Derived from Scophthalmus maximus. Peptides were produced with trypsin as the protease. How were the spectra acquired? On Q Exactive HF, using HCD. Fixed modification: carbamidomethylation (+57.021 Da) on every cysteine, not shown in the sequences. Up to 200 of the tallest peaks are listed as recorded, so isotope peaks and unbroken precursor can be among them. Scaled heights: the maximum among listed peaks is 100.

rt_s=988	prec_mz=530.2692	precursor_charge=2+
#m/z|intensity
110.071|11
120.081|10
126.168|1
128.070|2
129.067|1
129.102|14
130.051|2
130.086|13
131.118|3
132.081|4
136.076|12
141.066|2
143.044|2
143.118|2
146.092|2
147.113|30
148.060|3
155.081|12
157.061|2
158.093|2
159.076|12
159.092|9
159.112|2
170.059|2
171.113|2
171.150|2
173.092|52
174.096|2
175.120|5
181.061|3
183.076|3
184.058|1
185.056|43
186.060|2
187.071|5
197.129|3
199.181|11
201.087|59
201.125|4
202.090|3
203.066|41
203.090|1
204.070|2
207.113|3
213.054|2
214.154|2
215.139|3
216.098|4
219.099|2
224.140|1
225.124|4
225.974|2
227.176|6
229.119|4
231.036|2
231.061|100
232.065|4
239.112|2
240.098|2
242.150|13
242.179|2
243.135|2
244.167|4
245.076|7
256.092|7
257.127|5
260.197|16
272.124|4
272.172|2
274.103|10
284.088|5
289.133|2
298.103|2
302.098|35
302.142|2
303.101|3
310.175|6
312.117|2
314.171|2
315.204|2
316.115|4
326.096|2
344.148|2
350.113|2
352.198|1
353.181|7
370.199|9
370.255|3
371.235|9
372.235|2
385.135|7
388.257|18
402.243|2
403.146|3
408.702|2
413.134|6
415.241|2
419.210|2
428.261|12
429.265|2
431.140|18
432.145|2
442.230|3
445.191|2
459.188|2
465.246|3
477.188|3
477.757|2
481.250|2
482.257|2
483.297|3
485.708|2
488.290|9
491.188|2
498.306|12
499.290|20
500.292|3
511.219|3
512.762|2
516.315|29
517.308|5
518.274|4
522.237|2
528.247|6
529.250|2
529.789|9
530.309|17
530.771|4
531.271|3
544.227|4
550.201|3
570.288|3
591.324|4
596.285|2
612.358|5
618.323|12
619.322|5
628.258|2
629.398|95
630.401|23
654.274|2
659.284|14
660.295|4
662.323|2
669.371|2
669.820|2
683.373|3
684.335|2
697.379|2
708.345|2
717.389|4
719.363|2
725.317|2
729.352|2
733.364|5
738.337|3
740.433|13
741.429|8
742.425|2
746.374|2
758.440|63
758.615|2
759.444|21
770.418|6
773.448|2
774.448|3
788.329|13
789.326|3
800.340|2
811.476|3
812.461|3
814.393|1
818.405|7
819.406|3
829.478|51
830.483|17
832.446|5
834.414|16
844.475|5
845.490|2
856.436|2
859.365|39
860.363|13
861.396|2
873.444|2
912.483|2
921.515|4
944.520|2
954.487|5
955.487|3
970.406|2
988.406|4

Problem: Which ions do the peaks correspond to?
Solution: y1 +K at 147.11 | y2 +L at 260.20 | y3 +Q at 388.26 | y4 +Q at 516.32 | y5 +L at 629.40 | y5²⁺ at 315.20 | y6 +E at 758.44 | y7 +A at 829.48 | y7²⁺ at 415.24 | b2 +DD at 231.06 | b3 +A at 302.10 | b4 +E at 431.14 | b5 +L at 544.23 | b7 +QQ at 800.34 | y1-H2O at 129.10 | y1-NH3 at 130.09 | y4-H2O at 498.31 | y4-NH3 at 499.29 | y6-H2O at 740.43 | b2-H2O at 213.05 | b3-H2O at 284.09 | b4-H2O at 413.13 | b6-H2O at 654.27 | a2 at 203.07 | a3 at 274.10 | a4 at 403.15 | DA-CO internal at 159.08 | AE-CO internal at 173.09 | AE-H2O internal at 183.08 | DA internal at 187.07 | AE internal at 201.09 | LQ-CO internal at 214.15 | EL-CO internal at 215.14 | EL-H2O internal at 225.12 | LQ internal at 242.15 | EL internal at 243.14 | QQ internal at 257.13 | DAE-H2O internal at 298.10 | AEL internal at 314.17 | DAE internal at 316.12 | AELQ internal at 442.23 | AE-CO internal+i at 174.10 | AE internal+i at 202.09 | a2+i at 204.07 | b2+i at 232.07 | b3+i at 303.10 | b4+i at 432.15 | y4-NH3+i at 500.29 | y5+i at 630.40 | y6+i at 759.44 | y7+i at 830.48

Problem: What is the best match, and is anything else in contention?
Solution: DDAELQQLK (very high)
Another precursor seems to contribute: LLTNTVM(+15.99)PR, charge 2, m/z 530.79; its peaks: y1 at 175.12 | b2 at 227.18 | y2 at 272.17 | y3 at 419.21 | y4 at 518.27 | y5 at 619.32 | y6 at 733.36 | y7 at 834.41